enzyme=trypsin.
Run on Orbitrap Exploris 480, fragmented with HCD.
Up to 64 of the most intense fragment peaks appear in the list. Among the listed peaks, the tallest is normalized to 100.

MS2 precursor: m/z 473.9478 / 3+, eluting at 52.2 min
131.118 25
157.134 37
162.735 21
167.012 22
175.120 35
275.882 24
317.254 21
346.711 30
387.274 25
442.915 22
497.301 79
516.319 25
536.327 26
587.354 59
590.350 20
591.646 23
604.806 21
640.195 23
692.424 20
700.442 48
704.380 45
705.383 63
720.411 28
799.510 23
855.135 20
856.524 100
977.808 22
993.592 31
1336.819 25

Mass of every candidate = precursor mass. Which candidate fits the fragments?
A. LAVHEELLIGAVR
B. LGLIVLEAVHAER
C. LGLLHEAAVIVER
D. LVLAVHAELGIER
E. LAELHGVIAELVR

LAELHGVIAELVR, listed as E.

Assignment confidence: 0.99
Peak assignments: 157.134 (a2), 175.120 (y1), 387.274 (y3), 497.301 (y9²⁺), 516.319 (y4), 587.354 (y5), 700.442 (y6), 720.411 (b7), 799.510 (y7), 856.524 (y8), 993.592 (y9)